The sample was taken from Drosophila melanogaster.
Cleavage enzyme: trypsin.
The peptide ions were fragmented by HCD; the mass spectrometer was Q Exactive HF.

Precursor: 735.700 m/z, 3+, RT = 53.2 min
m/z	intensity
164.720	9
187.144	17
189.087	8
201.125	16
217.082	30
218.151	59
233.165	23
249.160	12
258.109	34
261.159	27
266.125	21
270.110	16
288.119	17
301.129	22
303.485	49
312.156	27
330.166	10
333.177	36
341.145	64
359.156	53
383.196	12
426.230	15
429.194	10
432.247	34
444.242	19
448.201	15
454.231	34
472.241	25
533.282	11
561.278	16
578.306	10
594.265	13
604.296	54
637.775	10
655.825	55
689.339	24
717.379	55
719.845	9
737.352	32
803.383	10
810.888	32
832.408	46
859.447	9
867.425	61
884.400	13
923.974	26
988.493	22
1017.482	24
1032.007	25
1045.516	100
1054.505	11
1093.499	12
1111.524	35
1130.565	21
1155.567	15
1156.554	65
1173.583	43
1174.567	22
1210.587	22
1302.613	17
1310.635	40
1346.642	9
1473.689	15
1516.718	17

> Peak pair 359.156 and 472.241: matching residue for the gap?
The residue matching the gap of 113.085 is leucine or isoleucine (L/I), residue mass 113.084.

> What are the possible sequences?
AADTILFYHQGGVDIGDVDAK
Assignment confidence: firm

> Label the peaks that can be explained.
189.087 -> DT-CO internal, 201.125 -> y2-NH3+, 217.082 -> DT internal, 218.151 -> y2+, 233.165 -> LF-CO internal, 258.109 -> b3+, 261.159 -> LF internal, 266.125 -> HQ internal, 270.110 -> ADT-H2O internal, 288.119 -> ADT internal, 301.129 -> YH internal, 312.156 -> DTI-H2O internal, 330.166 -> DTI internal, 333.177 -> y3+, 341.145 -> b4-H2O+, 359.156 -> b4+, 432.247 -> y4+, 448.201 -> FYH internal, 454.231 -> b5-H2O+, 472.241 -> b5+, 604.296 -> y6+, 655.825 -> y13++, 717.379 -> y7+, 737.352 -> y14++, 810.888 -> y15++, 832.408 -> y8+, 867.425 -> y16++, 923.974 -> y17++, 988.493 -> y10+, 1032.007 -> y19++, 1045.516 -> y11+, 1155.567 -> y12-H2O+, 1156.554 -> y12-NH3+, 1173.583 -> y12+, 1310.635 -> y13+, 1473.689 -> y14+